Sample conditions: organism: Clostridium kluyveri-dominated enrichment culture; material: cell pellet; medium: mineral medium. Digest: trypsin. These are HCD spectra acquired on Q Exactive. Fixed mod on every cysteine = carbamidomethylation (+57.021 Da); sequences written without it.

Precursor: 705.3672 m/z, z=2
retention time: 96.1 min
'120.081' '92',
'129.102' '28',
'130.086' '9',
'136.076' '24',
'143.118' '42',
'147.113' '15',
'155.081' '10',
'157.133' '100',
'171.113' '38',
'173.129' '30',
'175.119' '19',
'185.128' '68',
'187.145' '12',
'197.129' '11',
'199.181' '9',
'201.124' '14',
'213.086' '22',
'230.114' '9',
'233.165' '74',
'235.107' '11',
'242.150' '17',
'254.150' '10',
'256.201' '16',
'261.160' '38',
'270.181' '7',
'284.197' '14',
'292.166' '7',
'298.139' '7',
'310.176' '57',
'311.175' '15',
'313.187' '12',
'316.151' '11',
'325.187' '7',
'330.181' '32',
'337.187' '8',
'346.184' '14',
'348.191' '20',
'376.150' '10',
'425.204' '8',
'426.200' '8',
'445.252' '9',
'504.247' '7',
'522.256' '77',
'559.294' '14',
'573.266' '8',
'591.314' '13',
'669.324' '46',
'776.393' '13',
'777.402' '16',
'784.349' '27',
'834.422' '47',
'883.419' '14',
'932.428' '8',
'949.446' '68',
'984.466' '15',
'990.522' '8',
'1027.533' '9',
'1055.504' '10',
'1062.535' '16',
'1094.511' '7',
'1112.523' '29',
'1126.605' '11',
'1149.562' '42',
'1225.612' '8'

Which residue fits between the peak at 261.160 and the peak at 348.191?
A difference of 87.031 is observed; it matches serine (S), residue mass 87.032.

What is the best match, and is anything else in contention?
IFSLN(deam)GAFNVGNR
Est. probability: 90%
Close rivals: none close

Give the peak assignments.
175.119  y1
346.184  y3
445.252  y4
559.294  y5
777.402  y7
834.422  y8
949.446  y9
1062.535  y10
1149.562  y11
261.160  b2
348.191  b3
932.428  y9-NH3
330.181  b3-H2O
233.165  a2
298.139  int. SLN(deam)-H2O
316.151  int. SLN(deam)
120.081  imm F

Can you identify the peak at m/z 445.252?
m/z 445.252 corresponds to y4, i.e. the last 4 residues (VGNR), charge 1+.

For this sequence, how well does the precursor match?
The error is +7.0 ppm, given a calculated m/z of 705.3622.